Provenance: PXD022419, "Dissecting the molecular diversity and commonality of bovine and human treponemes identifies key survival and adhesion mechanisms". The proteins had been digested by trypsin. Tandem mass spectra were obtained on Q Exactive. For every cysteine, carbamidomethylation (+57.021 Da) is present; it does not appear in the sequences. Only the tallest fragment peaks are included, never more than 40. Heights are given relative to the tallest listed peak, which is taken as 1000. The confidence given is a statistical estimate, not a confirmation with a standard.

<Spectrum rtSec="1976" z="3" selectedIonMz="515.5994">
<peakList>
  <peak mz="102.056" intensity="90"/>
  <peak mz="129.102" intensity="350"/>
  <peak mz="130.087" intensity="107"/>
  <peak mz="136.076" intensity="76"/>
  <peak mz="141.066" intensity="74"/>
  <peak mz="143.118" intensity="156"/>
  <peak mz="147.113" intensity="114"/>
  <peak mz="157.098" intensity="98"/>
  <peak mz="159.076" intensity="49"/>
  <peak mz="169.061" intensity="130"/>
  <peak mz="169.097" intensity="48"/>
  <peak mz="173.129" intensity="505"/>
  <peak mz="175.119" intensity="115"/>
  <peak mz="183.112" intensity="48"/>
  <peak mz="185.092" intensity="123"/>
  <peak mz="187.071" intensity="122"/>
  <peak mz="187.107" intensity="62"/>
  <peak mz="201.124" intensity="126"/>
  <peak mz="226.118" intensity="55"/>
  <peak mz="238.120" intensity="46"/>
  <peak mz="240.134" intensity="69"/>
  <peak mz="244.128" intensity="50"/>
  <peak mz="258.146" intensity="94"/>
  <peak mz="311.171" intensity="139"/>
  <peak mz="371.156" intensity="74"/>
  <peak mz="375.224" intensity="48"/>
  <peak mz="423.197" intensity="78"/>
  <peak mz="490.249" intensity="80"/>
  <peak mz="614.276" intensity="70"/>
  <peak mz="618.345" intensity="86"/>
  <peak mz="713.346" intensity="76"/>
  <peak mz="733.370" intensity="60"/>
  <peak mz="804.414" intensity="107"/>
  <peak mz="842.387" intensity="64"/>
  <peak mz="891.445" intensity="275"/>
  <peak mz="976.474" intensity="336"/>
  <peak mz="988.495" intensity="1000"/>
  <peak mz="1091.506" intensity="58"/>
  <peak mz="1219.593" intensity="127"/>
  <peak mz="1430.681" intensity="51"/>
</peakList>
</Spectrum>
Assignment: EGAVSLPSADKDVEK
Certainty: 0.99
Lower-ranked matches: none found
Modifications: none | Formula: C65H109N17O26 | Theoretical neutral mass: 1543.7730 Da | Precursor mass error: +2.2 ppm | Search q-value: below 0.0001 | Precursor neutral mass: 1543.776 Da | Order not fixed by the main ion series: E1-G2, A3-L6, V13-E14
Peaks accounted for: a(1)+ (102.056); y(1)-H2O+ (129.102); y(1)-NH3+ (130.087); y(1)+ (147.113); int. PS-CO (157.098); a(2)+ (159.076); b(2)-H2O+ (169.061); int. VS-H2O (169.097); int. SL-CO (173.129); int. SL-H2O (183.112); int. PS (185.092); b(2)+ (187.071); int. VS (187.107); int. SL (201.124); int. DK (244.128); y(2)-H2O+ (258.146); int. PSAD (371.156); y(3)+ (375.224); y(4)+ (490.249); int. PSADKD (614.276); y(5)+ (618.345); y(6)+ (733.370); y(7)+ (804.414); y(8)+ (891.445); y(9)+ (988.495)